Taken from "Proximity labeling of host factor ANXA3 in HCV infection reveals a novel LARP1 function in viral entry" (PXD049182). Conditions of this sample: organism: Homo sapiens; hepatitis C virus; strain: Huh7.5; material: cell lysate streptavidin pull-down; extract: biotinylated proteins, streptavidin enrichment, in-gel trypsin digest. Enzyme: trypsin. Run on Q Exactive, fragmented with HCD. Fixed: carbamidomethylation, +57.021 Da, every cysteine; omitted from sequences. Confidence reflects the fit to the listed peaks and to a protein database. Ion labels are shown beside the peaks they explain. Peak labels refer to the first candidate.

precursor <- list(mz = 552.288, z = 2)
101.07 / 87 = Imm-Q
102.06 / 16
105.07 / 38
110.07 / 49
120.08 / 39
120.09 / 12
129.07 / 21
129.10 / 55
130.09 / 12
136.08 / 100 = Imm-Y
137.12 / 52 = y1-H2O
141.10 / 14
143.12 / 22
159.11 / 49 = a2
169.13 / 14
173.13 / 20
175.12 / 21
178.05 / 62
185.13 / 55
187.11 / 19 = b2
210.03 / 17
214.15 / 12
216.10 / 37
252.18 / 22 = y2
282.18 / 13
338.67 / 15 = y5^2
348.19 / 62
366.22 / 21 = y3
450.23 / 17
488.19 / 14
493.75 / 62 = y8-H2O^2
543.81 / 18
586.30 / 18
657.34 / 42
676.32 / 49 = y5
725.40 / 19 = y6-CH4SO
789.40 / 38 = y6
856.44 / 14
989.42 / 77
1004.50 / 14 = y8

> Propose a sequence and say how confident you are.
1. VSQLYM(+15.99)NPK(+8.01) (almost certain, 99%)

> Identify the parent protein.
Glycogen phosphorylase, liver form (PYGL, P06737, Homo sapiens), residues 788 to 796.